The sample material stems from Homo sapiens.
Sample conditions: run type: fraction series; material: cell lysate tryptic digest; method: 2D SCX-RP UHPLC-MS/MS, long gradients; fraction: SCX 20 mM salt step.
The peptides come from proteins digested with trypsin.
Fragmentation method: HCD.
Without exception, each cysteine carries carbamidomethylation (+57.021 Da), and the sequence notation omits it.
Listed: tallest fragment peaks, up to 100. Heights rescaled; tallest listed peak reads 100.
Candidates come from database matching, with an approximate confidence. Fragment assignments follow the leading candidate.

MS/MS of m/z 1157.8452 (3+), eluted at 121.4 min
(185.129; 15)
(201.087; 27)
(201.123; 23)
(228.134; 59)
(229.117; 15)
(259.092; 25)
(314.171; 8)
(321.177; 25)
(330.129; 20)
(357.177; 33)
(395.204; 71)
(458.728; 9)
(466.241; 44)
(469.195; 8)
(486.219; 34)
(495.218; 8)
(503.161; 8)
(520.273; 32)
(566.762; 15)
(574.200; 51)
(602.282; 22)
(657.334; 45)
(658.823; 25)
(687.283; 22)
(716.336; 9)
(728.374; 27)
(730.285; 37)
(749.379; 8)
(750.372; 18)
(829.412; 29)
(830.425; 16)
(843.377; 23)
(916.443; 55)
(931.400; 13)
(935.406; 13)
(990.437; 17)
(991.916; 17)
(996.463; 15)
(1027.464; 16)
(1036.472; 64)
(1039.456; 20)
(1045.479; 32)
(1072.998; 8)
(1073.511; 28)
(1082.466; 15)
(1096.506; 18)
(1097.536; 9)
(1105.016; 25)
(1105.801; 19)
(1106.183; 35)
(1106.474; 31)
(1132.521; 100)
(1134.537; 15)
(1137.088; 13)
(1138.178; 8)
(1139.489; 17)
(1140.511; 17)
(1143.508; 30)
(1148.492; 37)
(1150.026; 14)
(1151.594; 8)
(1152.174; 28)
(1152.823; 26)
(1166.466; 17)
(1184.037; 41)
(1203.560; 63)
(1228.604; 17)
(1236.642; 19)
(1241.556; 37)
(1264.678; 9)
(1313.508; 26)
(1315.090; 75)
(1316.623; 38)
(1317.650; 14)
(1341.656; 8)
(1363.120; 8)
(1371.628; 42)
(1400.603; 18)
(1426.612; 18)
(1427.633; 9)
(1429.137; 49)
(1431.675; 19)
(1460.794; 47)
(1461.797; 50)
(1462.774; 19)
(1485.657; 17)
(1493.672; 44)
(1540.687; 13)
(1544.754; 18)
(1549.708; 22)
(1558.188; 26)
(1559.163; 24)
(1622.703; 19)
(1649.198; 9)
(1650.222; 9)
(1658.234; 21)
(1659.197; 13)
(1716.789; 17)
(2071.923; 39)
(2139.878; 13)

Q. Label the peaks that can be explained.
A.
- int LA, 185.129
- int AE, 201.087
- int DL-CO, 201.123
- b2, 228.134
- int DL, 229.117
- int EE, 259.092
- y3, 321.177
- int AEE, 330.129
- b3, 357.177
- y9++, 458.728
- b4, 486.219
- int EEED, 503.161
- y5, 520.273
- y11++, 566.762
- y12++, 602.282
- y6, 657.334
- y13++, 658.823
- y14++, 716.336
- y7, 728.374
- b6, 730.285
- y8, 829.412
- b7, 843.377
- y9, 916.443
- b8, 990.437
- y10-H2O, 1027.464
- y20++, 1036.472
- y10, 1045.479
- y21-NH3++, 1096.506
- y21++, 1105.016
- y11, 1132.521
- y22++, 1140.511
- parent-NH3+++, 1152.174
- y23++, 1184.037
- y12, 1203.560
- y24++, 1241.556
- y25++, 1315.090
- y13, 1316.623
- y26-NH3++, 1363.120
- y26++, 1371.628
- b12, 1400.603
- y27++, 1429.137
- y14, 1431.675
- y28++, 1493.672
- y15, 1544.754
- y29++, 1558.188
- y30++, 1622.703
- y31-H2O++, 1649.198
- y31++, 1658.234
- y17, 1716.789
- y20, 2071.923

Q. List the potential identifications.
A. {"(+43.01)-LAEEEDLFDSAHPEEGDLDLASESTAHAQSSK": "99%"}

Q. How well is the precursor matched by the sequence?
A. Using the theoretical m/z of 1157.8484, one obtains an error of -2.8 ppm.